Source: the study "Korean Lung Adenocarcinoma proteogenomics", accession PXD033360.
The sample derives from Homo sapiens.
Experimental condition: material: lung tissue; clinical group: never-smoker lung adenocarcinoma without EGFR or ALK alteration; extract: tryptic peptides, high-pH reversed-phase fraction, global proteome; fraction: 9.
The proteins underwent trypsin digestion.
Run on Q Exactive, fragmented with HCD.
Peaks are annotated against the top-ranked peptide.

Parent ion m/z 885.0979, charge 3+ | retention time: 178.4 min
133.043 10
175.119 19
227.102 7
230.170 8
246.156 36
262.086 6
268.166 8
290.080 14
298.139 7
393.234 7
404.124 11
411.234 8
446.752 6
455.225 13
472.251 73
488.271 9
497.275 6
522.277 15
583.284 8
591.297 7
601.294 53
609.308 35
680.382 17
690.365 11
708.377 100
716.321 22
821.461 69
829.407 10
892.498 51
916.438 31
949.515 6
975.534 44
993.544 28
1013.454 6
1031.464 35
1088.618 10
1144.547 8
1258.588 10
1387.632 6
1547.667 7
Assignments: y1 +R 175.119 | y2 +A 246.156 | y4 +PE 472.251 | y5 +E 601.294 | y6 +D 716.321 | y7 +L 829.407 | y8 +S 916.438 | y9 +D 1031.464 | y10 +L 1144.547 | y11 +N 1258.588 | y12 +E 1387.632 | y13 +C[Carbamidomethyl] 1547.667 | b1 +[TMT6plex]-Y 393.234 | b2 +E 522.277 | b3 +S 609.308 | b4 +V 708.377 | b5 +I 821.461 | b6 +A 892.498 | b7 +T 993.544 | y4-NH3 455.225 | y5-H2O 583.284 | y9-H2O 1013.454 | b3-H2O 591.297 | b4-H2O 690.365 | b7-H2O 975.534 | b8-H2O 1088.618 | a4 680.382 | internal-EP 227.102 | internal-C[Carbamidomethyl]E-CO 262.086 | internal-C[Carbamidomethyl]E 290.080 | internal-PEA 298.139 | internal-C[Carbamidomethyl]EN 404.124 | immonium C(cam) 133.043 | intact tag 230.170
Plausible peptides:
1) [TMT6plex]-YESVIATLC[Carbamidomethyl]ENLDSLDEPEAR, 99%
Theoretical neutral mass: 2652.2792 Da | Error: -2.7 ppm | Matched intensity: 95% | Bonds covered: 19 of 20 | Protein: AP-1 complex subunit beta-1 (AP1B1, Q10567) | Residues: 425-445 | Observed mass: 2652.272 Da | Residues whose order the peaks leave open: P18-E19